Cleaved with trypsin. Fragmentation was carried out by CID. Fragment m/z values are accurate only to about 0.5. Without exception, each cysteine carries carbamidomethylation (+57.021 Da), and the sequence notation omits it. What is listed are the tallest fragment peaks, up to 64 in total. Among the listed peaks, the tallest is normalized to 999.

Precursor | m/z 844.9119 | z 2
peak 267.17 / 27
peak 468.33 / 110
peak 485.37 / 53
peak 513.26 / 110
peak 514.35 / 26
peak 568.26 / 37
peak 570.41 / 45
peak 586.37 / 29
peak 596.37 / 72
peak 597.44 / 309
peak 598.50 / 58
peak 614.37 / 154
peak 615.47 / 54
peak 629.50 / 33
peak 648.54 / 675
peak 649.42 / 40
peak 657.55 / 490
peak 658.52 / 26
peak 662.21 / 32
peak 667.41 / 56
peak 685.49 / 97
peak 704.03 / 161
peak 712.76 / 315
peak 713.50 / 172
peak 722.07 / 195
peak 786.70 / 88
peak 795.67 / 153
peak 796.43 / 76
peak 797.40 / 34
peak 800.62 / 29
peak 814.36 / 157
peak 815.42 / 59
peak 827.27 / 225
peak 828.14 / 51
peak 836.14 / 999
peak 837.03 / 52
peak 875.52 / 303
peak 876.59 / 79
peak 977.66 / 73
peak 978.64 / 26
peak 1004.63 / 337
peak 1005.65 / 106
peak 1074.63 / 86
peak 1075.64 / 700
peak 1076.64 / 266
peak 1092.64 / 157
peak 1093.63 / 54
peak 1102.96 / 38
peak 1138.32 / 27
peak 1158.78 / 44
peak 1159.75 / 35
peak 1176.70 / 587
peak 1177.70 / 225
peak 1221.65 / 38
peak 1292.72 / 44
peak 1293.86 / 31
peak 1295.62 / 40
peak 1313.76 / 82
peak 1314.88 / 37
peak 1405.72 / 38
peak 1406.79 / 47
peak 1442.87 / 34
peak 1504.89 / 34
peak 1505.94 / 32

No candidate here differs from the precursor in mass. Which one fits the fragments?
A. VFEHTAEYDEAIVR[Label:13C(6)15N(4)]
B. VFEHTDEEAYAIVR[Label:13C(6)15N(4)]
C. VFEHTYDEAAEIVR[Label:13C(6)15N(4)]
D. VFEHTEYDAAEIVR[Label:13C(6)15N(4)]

(A)
How many b and y ions does each candidate match? 22 for A, 14 for B, 15 for C and 14 for D.

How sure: high
What each peak is:
y4	468.33
y5	597.44
y6	712.76
y7	875.52
y8	1004.63
y9	1075.64
y10	1176.70
y11	1313.76
y11^2	657.55
y12	1442.87
y12^2	722.07
y13^2	795.67
b4	513.26
b5	614.37
b6	685.49
b7	814.36
b8	977.66
b9	1092.64
b10	1221.65
b11	1292.72
b12	1405.72
b13	1504.89
y2-NH3	267.17
y10-H2O	1158.78
y11-H2O	1295.62
y11-H2O^2	648.54
y13-H2O^2	786.70
b5-H2O	596.37
b6-H2O	667.41
b9-H2O	1074.63
a4	485.37
a5	586.37
prec-H2O^2	836.14
b4 M+1	514.35
y5 M+1	598.50
b5 M+1	615.47
b7 M+1	815.42
y7 M+1	876.59
b8 M+1	978.64
y8 M+1	1005.65
y9 M+1	1076.64
b9 M+1	1093.63
y10 M+1	1177.70
b11 M+1	1293.86
y11 M+1	1314.88
b13 M+1	1505.94